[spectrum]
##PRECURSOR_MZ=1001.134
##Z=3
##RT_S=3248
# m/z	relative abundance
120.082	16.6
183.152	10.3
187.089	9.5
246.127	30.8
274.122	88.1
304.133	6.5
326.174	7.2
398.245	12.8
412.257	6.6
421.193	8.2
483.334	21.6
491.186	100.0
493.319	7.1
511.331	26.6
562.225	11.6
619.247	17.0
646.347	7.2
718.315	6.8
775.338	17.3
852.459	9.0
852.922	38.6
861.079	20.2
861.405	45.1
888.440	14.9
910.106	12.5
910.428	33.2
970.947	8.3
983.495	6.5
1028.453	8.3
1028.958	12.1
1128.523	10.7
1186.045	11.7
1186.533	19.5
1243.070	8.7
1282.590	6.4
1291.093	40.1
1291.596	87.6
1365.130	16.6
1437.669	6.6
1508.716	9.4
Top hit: SWFPIDSIDEEVSHSNEEEDEVPRR
ID confidence: tentative
Precursor neutral mass: 3000.380 Da
Fragment matches: 120.082 (immonium F); 246.127 (a2); 274.122 (b2); 326.174 (internal PID); 421.193 (b3); 970.947 (y16²⁺); 1028.453 (y17²⁺); 1028.958 (y17²⁺ isotope); 1128.523 (y19²⁺); 1186.045 (y20²⁺); 1282.590 (y22-NH3²⁺); 1291.093 (y22²⁺); 1291.596 (y22²⁺ isotope)

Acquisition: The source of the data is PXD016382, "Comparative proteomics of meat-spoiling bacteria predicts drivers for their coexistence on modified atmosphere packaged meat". Sample details: material: bacterial cells; medium: meat simulation medium; time: exponential growth phase. The protease here was trypsin. How were the spectra acquired? On Q Exactive HF-X, using HCD.